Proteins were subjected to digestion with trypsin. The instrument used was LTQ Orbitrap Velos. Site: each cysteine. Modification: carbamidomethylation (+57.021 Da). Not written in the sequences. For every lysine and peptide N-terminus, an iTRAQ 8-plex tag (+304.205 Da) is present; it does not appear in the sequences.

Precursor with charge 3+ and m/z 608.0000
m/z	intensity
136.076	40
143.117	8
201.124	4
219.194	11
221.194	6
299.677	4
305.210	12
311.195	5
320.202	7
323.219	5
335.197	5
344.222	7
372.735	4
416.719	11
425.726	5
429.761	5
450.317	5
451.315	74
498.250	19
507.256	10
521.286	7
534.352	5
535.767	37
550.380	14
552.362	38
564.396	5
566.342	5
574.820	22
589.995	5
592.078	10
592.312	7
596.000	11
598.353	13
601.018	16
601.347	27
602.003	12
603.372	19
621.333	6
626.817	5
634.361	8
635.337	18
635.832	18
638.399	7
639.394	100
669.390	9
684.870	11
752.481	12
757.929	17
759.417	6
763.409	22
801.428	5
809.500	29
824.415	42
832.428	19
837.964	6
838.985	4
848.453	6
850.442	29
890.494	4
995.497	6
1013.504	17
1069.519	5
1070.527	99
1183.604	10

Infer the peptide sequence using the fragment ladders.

The precursor, m/z 608.0000 with charge state 3+, has neutral mass 1820.978 Da.

Here is the y series, read from the C-terminus and starting from water plus a proton (19.018):
y1 451.315: +432.297 = K(+304.21)
y2 552.362: +101.047 = T
y3 639.394: +87.032 = S
y4 752.481: +113.087 = L/I
y5 809.500: +57.019 = G
From the last y ion up to MH+: 1012.49 = a stretch that the mass alone does not identify

b ladder (N-terminus first), start = proton (1.007):
b2 521.286: +520.279 = possibly D + T, or E + S, after taking off the terminal +304.21
b3 634.361: +113.075 = L/I
b4 763.409: +129.048 = E
b5 850.442: +87.033 = S
b6 1013.504: +163.062 = Y
b7 1070.527: +57.023 = G
b8 1183.604: +113.077 = L/I
Last b ion to MH+ minus water: 620.37 = a stretch that the mass alone does not identify

Result: (520.279 Da)LESYGLSTK, incomplete where a mass is shown. Any L could be I.

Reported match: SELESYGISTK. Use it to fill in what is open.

(+304.21)-SE weighs 520.280, for the gap of 520.279.
Calculated mass 1820.998 Da; observed 1820.978 Da.

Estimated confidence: 90%
Identified fragments:
136.076	Y immonium
201.124	internal IS
305.210	tag ion
311.195	y3-H2O^2
320.202	y3^2
451.315	y1
521.286	b2
534.352	y2-H2O
552.362	y2
602.003	p-H2O^3
634.361	b3
639.394	y3
752.481	y4
763.409	b4
809.500	y5
832.428	b5-H2O
850.442	b5
995.497	b6-H2O
1013.504	b6
1070.527	b7
1183.604	b8